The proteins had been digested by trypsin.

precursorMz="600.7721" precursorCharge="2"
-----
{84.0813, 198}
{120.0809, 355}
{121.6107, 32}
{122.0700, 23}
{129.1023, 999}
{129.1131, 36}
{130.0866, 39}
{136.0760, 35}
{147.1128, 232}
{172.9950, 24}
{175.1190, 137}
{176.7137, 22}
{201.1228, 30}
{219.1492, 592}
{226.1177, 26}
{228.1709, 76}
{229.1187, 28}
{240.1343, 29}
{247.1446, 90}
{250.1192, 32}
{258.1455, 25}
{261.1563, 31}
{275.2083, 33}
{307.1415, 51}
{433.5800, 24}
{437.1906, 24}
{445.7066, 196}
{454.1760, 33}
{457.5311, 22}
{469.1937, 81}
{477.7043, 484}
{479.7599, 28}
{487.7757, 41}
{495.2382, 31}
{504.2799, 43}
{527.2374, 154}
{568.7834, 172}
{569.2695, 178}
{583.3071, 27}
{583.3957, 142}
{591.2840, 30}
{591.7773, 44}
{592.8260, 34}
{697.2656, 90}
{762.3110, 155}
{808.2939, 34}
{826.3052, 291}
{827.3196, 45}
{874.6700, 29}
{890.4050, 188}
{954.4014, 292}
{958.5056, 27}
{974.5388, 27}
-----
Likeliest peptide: FVKENEM(+15.99)C(+57.02)K
Confidence: 99%
Molecular formula: C50H81N13O17S2
Calculated mass: 1199.5315 Da
Precursor error: -1.5 ppm
Backbone bonds with an ion: 7 of 8
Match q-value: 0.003
Peak assignments: 84.08 imm(K-NH3), 120.08 imm(F), 129.10 y1-H2O, 130.09 y1-NH3, 147.11 y1, 219.15 a2, 228.17 int(VK), 240.13 int(KE-H2O), 247.14 b2, 258.15 int(KE), 307.14 y2, 445.71 y7-CH4SO++, 454.18 y3, 469.19 y7-NH3++, 477.70 y7++, 495.24 y8-CH4SO++, 504.28 b4, 527.24 y8++, 697.27 y5, 762.31 y6-CH4SO, 808.29 y6-H2O, 826.31 y6, 890.41 y7-CH4SO, 954.40 y7